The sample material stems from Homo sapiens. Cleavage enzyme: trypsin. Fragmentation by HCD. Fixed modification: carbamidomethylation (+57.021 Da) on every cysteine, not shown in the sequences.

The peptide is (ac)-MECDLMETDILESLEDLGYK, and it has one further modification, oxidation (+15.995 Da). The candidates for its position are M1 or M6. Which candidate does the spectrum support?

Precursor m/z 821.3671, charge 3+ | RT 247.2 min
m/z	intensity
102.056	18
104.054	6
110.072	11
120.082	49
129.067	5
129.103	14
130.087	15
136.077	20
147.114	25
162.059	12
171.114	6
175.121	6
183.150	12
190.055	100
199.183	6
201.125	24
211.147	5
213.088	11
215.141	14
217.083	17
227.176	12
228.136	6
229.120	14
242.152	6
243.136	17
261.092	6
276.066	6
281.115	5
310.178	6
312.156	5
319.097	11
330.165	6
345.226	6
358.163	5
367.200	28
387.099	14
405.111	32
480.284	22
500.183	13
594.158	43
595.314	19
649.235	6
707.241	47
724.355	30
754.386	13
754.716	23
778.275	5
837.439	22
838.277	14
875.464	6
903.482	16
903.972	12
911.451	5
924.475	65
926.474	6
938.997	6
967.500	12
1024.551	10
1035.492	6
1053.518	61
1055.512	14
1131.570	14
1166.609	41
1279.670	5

M1 fits b1 at 190.055, b4 at 594.158 and b5 at 707.241; the alternative, M6, fails to. M1 carries the modification: (ac)-M(ox)ECDLMETDILESLEDLGYK.

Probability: 99%
Peaks accounted for: E immonium = 102.056 | M immonium = 104.054 | y1-H2O = 129.103 | y1-NH3 = 130.087 | Y immonium = 136.077 | y1 = 147.114 | a1 = 162.059 | internal-LG = 171.114 | b1 = 190.055 | internal-IL-CO = 199.183 | internal-SL = 201.125 | internal-LE-CO = 215.141 | internal-TD = 217.083 | internal-IL = 227.176 | internal-DL = 229.120 | internal-LE = 243.136 | internal-ME = 261.092 | internal-CD = 276.066 | y2 = 310.178 | b2 = 319.097 | internal-LED = 358.163 | y3 = 367.200 | internal-ECD-H2O = 387.099 | internal-ECD = 405.111 | y4 = 480.284 | b4 = 594.158 | y5 = 595.314 | b5 = 707.241 | y6 = 724.355 | y7 = 837.439 | b6 = 838.277 | y8 = 924.475 | y9-H2O = 1035.492 | y9 = 1053.518 | y10 = 1166.609 | y11 = 1279.670